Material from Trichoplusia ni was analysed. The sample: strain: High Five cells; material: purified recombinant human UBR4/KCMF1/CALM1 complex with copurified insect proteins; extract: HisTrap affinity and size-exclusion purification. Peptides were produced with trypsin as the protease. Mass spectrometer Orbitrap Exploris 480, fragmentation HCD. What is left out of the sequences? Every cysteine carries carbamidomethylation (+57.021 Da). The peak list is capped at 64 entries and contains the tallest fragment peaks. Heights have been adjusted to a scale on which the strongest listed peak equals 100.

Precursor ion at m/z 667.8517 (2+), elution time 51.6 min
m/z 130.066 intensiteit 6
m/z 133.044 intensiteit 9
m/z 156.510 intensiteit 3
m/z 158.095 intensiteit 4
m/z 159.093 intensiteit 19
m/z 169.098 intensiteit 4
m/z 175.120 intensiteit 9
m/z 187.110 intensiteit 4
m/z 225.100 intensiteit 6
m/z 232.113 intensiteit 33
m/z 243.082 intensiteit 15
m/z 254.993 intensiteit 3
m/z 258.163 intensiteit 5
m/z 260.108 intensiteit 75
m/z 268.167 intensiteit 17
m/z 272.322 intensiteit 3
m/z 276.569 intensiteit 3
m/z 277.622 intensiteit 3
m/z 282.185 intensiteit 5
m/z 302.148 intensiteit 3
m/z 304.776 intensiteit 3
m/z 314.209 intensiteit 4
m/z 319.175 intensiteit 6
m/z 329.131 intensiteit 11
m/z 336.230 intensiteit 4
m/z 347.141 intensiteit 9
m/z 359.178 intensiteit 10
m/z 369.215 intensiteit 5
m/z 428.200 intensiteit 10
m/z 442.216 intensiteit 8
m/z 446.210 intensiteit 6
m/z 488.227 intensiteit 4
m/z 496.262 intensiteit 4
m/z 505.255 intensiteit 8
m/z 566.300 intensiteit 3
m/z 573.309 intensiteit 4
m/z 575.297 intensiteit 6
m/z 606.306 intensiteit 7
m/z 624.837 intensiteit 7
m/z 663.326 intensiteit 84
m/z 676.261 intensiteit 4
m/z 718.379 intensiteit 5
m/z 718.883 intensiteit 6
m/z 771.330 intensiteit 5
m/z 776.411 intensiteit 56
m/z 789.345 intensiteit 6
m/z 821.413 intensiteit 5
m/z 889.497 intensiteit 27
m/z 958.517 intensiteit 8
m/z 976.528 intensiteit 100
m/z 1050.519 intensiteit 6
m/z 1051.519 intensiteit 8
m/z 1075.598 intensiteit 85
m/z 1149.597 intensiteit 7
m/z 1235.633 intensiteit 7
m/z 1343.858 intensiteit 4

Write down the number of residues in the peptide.
Length: 12 residues.

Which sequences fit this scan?
VCVSLLGTWSGR
Chance of being right: 0.90
Other candidates: n/a

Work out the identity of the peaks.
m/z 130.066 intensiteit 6 n/a
m/z 133.044 intensiteit 9 imm. C(cam)
m/z 156.510 intensiteit 3 n/a
m/z 158.095 intensiteit 4 y1-NH3
m/z 159.093 intensiteit 19 imm. W
m/z 169.098 intensiteit 4 internal VS-H2O
m/z 175.120 intensiteit 9 y1
m/z 187.110 intensiteit 4 internal VS
m/z 225.100 intensiteit 6 n/a
m/z 232.113 intensiteit 33 a2
m/z 243.082 intensiteit 15 n/a
m/z 254.993 intensiteit 3 n/a
m/z 258.163 intensiteit 5 n/a
m/z 260.108 intensiteit 75 b2
m/z 268.167 intensiteit 17 n/a
m/z 272.322 intensiteit 3 n/a
m/z 276.569 intensiteit 3 n/a
m/z 277.622 intensiteit 3 n/a
m/z 282.185 intensiteit 5 n/a
m/z 302.148 intensiteit 3 y3-NH3
m/z 304.776 intensiteit 3 n/a
m/z 314.209 intensiteit 4 internal SLL
m/z 319.175 intensiteit 6 y3
m/z 329.131 intensiteit 11 internal CVS-H2O
m/z 336.230 intensiteit 4 n/a
m/z 347.141 intensiteit 9 internal CVS
m/z 359.178 intensiteit 10 b3
m/z 369.215 intensiteit 5 n/a
m/z 428.200 intensiteit 10 b4-H2O
m/z 442.216 intensiteit 8 n/a
m/z 446.210 intensiteit 6 b4
m/z 488.227 intensiteit 4 y4-NH3
m/z 496.262 intensiteit 4 n/a
m/z 505.255 intensiteit 8 y4
m/z 566.300 intensiteit 3 n/a
m/z 573.309 intensiteit 4 n/a
m/z 575.297 intensiteit 6 n/a
m/z 606.306 intensiteit 7 y5
m/z 624.837 intensiteit 7 n/a
m/z 663.326 intensiteit 84 y6
m/z 676.261 intensiteit 4 n/a
m/z 718.379 intensiteit 5 n/a
m/z 718.883 intensiteit 6 n/a
m/z 771.330 intensiteit 5 n/a
m/z 776.411 intensiteit 56 y7
m/z 789.345 intensiteit 6 n/a
m/z 821.413 intensiteit 5 n/a
m/z 889.497 intensiteit 27 y8
m/z 958.517 intensiteit 8 y9-H2O
m/z 976.528 intensiteit 100 y9
m/z 1050.519 intensiteit 6 n/a
m/z 1051.519 intensiteit 8 n/a
m/z 1075.598 intensiteit 85 y10
m/z 1149.597 intensiteit 7 n/a
m/z 1235.633 intensiteit 7 y11
m/z 1343.858 intensiteit 4 n/a